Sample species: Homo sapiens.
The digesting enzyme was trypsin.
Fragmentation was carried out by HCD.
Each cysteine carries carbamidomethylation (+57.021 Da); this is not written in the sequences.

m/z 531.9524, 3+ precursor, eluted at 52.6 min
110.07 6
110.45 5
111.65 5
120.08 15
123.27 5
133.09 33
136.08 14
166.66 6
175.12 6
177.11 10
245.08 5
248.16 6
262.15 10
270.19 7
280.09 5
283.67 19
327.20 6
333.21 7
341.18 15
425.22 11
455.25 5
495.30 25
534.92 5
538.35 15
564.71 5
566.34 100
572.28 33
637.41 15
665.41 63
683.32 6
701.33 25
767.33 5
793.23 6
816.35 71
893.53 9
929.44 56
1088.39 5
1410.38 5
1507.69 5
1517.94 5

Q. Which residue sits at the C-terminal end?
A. Residue: arginine (R).

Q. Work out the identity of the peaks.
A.
120.08: imm. F
136.08: imm. Y
175.12: y1
245.08: internal DE
248.16: b4^2
262.15: y2
270.19: b2
283.67: b5^2
333.21: b6^2
425.22: y3
495.30: b4
538.35: a5
566.34: b5
572.28: y4
637.41: a6
665.41: b6
683.32: y5-H2O
701.33: y5
816.35: y6
893.53: b8
929.44: y7

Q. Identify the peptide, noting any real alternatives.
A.
1. RIPQAVIDEFYSR, 99%

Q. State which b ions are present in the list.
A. b2, b4, b5, b6 and b8.